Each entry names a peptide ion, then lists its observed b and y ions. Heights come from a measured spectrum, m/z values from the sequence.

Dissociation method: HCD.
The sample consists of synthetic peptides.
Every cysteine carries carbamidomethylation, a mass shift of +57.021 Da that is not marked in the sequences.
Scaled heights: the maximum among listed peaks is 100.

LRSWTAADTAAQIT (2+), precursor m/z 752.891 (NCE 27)
120.066 11 y1
233.150 40 y2
270.192 4 b2
361.208 10 y3
432.245 5 y4
451.230 6 b8^2
501.754 33 b9^2
537.272 34 b10^2
543.304 7 b4
572.791 43 b11^2
636.820 46 b12^2
644.352 9 b5
693.362 43 b13^2
696.349 34 y13^2
715.389 20 b6
786.426 28 b7
901.453 28 b8
1002.500 20 b9
1073.537 49 b10
1144.575 58 b11
1272.633 100 b12

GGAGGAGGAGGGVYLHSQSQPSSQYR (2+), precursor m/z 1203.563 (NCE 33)
115.050 1 b2
175.119 17 y1
186.087 3 b3
243.109 5 b4
300.130 8 b5
338.182 11 y2
371.167 7 b6
428.189 2 b7
466.241 8 y3
485.210 5 b8
553.273 11 y4
556.247 7 b9
613.269 4 b10
640.305 6 y5
670.290 3 b11
727.312 5 b12
737.358 100 y6
790.876 3 y13^2
826.380 9 b13
865.416 16 y7
868.921 2 y15^2
897.432 3 y16^2
925.943 9 y17^2
952.448 30 y8
961.461 6 y18^2
989.444 7 b14
989.972 5 y19^2
1018.483 11 y20^2
1054.001 4 y21^2
1080.507 21 y9
1082.512 6 y22^2
1102.528 9 b15
1111.023 6 y23^2
1146.541 3 y24^2
1167.539 64 y10
1239.587 23 b16
1304.598 53 y11
1326.619 8 b17
1417.682 25 y12
1454.677 5 b18
1541.709 5 b19
1580.745 21 y13
1669.768 10 b20
1679.814 2 y14
1736.835 4 y15
1850.878 7 y17
1921.915 1 y18
1978.937 1 y19

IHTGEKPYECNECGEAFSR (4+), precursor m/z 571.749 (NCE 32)
175.119 11 y1
205.113 5 y3^2
240.632 3 y4^2
251.150 48 b2
262.151 24 y2
333.682 2 b6^2
352.198 9 b3
352.510 2 b9^3
409.219 55 y3
413.679 6 y7^2
463.740 6 b8^2
480.257 100 y4
486.882 4 b12^3
528.261 17 b9^2
538.262 9 b5
608.277 15 b10^2
609.299 29 y5
665.298 28 b11^2
666.321 92 y6
729.820 23 b12^2
809.835 4 b13^2
826.351 27 y7
838.346 6 b14^2
902.867 3 b15^2
926.473 2 b8
938.385 2 y15^2
955.394 1 y8
1055.516 3 b9
1215.546 2 b10
1458.632 1 b12

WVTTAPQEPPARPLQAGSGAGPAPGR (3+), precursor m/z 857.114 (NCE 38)
175.119 16 y1
286.155 16 b2
329.193 9 y3
387.203 5 b3
497.283 4 y5
554.305 5 y6
780.424 8 y17^2
826.417 6 y10
828.950 100 y18^2
893.471 5 y19^2
897.454 4 y11
1006.027 69 y21^2
1041.546 7 y22^2
1092.069 6 y23^2
1142.593 15 y24^2
1235.649 21 y14

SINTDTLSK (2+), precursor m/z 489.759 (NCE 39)
147.113 25 y1
201.123 58 b2
234.145 100 y2
315.166 2 b3
347.229 43 y3
448.277 59 y4
563.304 28 y5
632.289 5 b6
664.351 32 y6
778.394 90 y7

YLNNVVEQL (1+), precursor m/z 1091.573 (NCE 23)
260.160 4 y2
277.155 1 b2
389.203 4 y3
391.198 4 b3
488.271 6 y4
505.241 14 b4
604.309 100 b5
701.383 7 y6
703.377 75 b6
832.420 51 b7
928.510 1 y8
960.479 62 b8

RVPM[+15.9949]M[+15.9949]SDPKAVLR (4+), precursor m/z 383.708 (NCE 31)
175.119 21 y1
177.118 9 b3^2
250.636 17 b4^2
256.177 80 b2
288.203 12 y2
293.705 10 y5^2
324.154 3 b5^2
342.232 100 y6^2
353.230 3 b3
367.670 1 b6^2
387.271 14 y3
443.261 5 y8^2
458.309 98 y4
500.265 29 b4
516.779 4 y9^2
586.404 46 y5
683.456 11 y6

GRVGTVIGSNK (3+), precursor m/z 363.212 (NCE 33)
131.081 3 y2^2
147.113 23 y1
174.598 1 y3^2
214.130 10 b2
259.650 2 y5^2
261.156 24 y2
313.198 3 b3
348.188 16 y3
370.220 7 b4
405.209 100 y4
471.262 61 b10^2
471.267 61 b5
518.293 34 y5
570.336 52 b6

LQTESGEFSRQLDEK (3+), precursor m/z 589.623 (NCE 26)
147.113 2 y1
242.150 21 b2
276.155 11 y2
343.198 2 b3
391.182 1 y3
472.240 1 b4
504.266 1 y4
511.767 1 y8^2
568.273 1 b10^2
576.288 1 y9^2
604.799 4 y10^2
632.325 1 y5
648.315 12 y11^2
712.836 10 y12^2
745.336 1 b7
746.357 2 b13^2
763.360 100 y13^2
810.879 1 b14^2
827.389 8 y14^2
875.458 1 y7
1022.527 1 y8
1135.538 1 b10
1151.569 1 y9
1295.623 1 y11

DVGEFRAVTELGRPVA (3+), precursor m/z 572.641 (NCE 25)
215.103 14 b2
272.124 2 b3
286.176 1 y3
306.695 1 y6^2
371.216 1 y7^2
388.190 1 b7^2
401.167 1 b4
421.740 1 y8^2
437.725 1 b8^2
442.277 2 y4
488.248 1 b9^2
499.299 15 y5
552.770 1 b10^2
584.844 2 y11^2
609.312 1 b11^2
612.383 7 y6
658.378 11 y12^2
715.873 1 b13^2
722.899 5 y13^2
741.425 4 y7
751.410 100 y14^2
775.373 3 b7
800.944 1 y15^2
813.934 1 b15^2
842.473 6 y8
874.442 3 b8
975.489 1 b9
1012.579 1 y10
1104.532 3 b10

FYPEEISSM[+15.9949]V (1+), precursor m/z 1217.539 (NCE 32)
265.122 42 y2
311.139 23 b2
352.154 30 y3
439.186 28 y4
537.234 8 b4
552.270 36 y5
666.277 54 b5
681.312 10 y6
779.361 43 b6
866.393 11 b7
907.408 100 y8

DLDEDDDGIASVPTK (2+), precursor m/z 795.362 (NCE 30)
147.113 9 y1
229.118 23 b2
248.160 8 y2
344.145 20 b3
345.213 100 y3
444.282 11 y4
473.188 4 b4
531.314 12 y5
588.215 2 b5
602.351 23 y6
703.242 1 b6
715.435 3 y7
772.456 11 y8
818.269 1 b7
887.483 9 y9
988.374 3 b9
1002.510 9 y10
1117.537 15 y11
1246.580 8 y12
1361.607 12 y13

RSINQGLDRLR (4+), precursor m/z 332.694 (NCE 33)
175.119 100 y1
222.656 80 y3^2
244.140 99 b2
280.169 53 y4^2
288.203 35 y2
336.711 48 y5^2
357.224 54 b3
365.222 84 y6^2
429.251 14 y7^2
471.267 32 b4
486.273 5 y8^2

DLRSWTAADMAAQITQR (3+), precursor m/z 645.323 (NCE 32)
175.119 9 y1
202.616 1 y3^2
229.118 1 b2
259.158 1 y4^2
303.178 8 y2
323.188 2 y5^2
358.706 2 y6^2
380.193 1 b6^2
385.219 2 b3
394.225 1 y7^2
404.225 27 y3
415.711 4 b7^2
451.230 4 b8^2
459.745 1 y8^2
472.251 1 b4
508.743 17 b9^2
517.309 26 y4
574.264 5 b10^2
609.782 5 b11^2
645.368 100 y5
658.331 4 b5
716.405 39 y6
759.378 7 b6
765.872 1 b14^2
787.442 23 y7
830.416 8 b7
901.453 7 b8
918.483 5 y8
1016.480 33 b9
1033.510 5 y9
1104.547 1 y10
1147.520 5 b10
1175.584 1 y11
1218.557 4 b11
1289.594 3 b12
1417.653 1 b13